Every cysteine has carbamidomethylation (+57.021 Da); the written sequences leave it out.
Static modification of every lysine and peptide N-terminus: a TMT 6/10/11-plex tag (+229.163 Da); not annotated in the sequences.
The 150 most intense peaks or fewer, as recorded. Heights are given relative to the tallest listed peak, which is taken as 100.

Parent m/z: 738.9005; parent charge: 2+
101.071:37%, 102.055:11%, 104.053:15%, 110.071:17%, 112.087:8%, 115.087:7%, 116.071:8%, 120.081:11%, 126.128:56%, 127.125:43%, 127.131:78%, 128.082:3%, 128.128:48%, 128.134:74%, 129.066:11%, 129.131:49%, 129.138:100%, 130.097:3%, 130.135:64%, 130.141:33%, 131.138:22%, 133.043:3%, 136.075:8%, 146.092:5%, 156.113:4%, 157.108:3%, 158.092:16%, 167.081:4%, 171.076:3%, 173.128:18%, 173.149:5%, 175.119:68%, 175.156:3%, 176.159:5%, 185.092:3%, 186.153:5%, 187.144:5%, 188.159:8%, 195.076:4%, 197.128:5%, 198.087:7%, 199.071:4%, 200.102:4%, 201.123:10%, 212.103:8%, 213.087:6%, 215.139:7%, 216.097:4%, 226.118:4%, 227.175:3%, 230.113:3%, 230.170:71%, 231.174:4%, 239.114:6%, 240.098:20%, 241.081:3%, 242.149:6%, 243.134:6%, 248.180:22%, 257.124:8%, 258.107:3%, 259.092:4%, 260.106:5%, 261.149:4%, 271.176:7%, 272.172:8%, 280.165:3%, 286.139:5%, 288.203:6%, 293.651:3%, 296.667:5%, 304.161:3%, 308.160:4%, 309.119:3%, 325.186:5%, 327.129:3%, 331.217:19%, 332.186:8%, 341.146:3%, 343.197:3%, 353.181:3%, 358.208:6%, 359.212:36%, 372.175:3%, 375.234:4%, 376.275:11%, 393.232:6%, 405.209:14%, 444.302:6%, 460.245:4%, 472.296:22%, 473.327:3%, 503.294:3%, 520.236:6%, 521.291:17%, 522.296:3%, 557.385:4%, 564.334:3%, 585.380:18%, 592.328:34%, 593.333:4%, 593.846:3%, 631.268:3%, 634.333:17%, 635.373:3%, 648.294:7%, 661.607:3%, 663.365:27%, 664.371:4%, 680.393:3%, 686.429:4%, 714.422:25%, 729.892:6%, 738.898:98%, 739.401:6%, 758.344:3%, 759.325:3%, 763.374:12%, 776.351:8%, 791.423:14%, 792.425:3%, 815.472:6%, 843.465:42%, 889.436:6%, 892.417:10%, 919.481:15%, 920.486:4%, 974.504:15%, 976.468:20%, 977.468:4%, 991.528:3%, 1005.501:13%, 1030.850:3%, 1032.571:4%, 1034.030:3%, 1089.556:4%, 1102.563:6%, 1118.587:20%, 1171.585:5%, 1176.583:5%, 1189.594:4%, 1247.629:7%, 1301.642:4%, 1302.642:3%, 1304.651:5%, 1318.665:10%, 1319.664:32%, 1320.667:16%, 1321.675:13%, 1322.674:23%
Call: ELLEEMQSLR, 99%
Molecular formula: C60[13C]4H110N15[15N]O21S
Monoisotopic mass: 1475.7857 Da
Share of listed intensity explained: 63%
Bonds covered: 9 of 9
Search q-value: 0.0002
Order not shown by the fragments: none
Fragment matches: reporter ion (129.138) | parent(2+) (738.898) | reporter ion (127.131) | reporter ion (128.134) | tag ion (230.170) | y1 (175.119) | reporter ion (130.135) | reporter ion (126.128) | reporter ion (129.131) | reporter ion (128.128) | reporter ion (127.125) | b5 (843.465) | immonium Q (101.071) | b1 (359.212) | reporter ion (130.141) | b4 (714.422) | b2 (472.296) | reporter ion (131.138) | y9 (1118.587) | a1 (331.217) | b3 (585.380) | y5 (634.333) | y1-NH3 (158.092) | immonium M (104.053) | b6 (974.504) | y8 (1005.501) | y6 (763.374) | immonium E (102.055) | y7 (892.417) | immonium R-NH3 (112.087) | y2-NH3 (271.176) | a5 (815.472) | b7 (1102.563) | parent-H2O(2+) (729.892) | a2 (444.302) | y2 (288.203) | y3-NH3 (358.208) | parent(2+) 13C (739.401) | b8-H2O (1171.585) | y3 (375.234) | tag ion 13C (231.174) | b8 (1189.594) | a4 (686.429) | a3 (557.385) | y1-H2O (157.108) | int. LEE (372.175) | y4 (503.294)

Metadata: The sample was obtained from Mus musculus. Conditions of this sample: material: primary lung fibroblasts; tmt channels: control, hypoosmotic, hyperosmotic, low temperature, high temperature (duplicates) mixed in one run. The protease used was trypsin. The fragmentation method was HCD, and the measurements were made on Q Exactive.